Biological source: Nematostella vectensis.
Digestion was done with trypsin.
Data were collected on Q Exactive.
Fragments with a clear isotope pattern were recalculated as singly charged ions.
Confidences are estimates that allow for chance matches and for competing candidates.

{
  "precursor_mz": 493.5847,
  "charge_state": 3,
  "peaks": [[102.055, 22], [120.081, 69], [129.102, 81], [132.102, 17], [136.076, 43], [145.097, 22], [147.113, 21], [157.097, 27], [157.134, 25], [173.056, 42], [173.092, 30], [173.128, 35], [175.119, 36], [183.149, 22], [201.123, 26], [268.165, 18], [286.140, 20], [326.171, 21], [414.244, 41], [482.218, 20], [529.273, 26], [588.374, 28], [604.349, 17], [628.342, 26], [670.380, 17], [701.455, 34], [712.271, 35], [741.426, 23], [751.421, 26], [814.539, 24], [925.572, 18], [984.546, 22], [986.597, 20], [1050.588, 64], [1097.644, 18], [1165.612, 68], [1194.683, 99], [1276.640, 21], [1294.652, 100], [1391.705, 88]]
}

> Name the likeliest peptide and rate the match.
1. SPEDWIPRPPER - almost certain

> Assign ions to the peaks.
175.119  y1
751.421  y6
1050.588  y8
1165.612  y9
1294.652  y10
1391.705  y11
1276.640  y10-H2O
157.097  a2
286.140  a3
102.055  imm E

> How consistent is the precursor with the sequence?
From the calculated m/z, 493.5844, an error of +0.6 ppm follows.

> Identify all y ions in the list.
y1, y6, y8, y9, y10 and y11.

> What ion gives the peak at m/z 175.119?
The peak at m/z 175.119 is assigned to y1, which represents the last residue (R), charge 1+.